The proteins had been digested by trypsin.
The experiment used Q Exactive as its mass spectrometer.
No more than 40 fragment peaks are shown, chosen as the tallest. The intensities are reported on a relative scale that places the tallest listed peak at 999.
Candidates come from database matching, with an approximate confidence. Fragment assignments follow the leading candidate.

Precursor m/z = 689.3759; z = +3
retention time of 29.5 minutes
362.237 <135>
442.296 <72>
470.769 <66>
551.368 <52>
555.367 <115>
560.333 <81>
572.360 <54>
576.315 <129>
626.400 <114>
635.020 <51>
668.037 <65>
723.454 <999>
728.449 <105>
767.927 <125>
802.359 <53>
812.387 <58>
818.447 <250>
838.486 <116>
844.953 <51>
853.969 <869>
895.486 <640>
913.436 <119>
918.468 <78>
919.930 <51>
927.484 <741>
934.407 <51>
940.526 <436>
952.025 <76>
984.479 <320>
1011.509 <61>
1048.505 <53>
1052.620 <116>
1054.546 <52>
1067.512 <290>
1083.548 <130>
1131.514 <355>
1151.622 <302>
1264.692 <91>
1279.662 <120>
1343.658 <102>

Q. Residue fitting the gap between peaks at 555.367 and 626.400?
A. It works out to 71.033, which fits alanine (A) (residue mass 71.037).

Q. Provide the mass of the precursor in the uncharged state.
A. Taking the proton mass 1.00728 off the m/z and then multiplying by 3 gives 2065.106 Da.

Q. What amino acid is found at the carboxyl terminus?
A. That is glycine (G).

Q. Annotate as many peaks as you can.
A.
y5	555.367
y6 +A	626.400
y7 +P	723.454
y8 +D	838.486
y10 +TL	1052.620
y12 +PD	1264.692
y14^2 +NR	767.927
y15^2 +T	818.447
y16^2 +A	853.969
y17^2 +M(ox)	927.484
b12	1343.658
y16-H2O^2	844.953
y17-CH4SO^2	895.486
y17-H2O^2	918.468
b12-CH4SO	1279.662
internal PALLR	551.368

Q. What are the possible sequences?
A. VLM(ox)ATNRPDTLDPALLRPG (very high)

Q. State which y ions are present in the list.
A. y5, y6, y7, y8, y10, y12, y14, y15, y16 and y17.

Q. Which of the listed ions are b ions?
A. b12.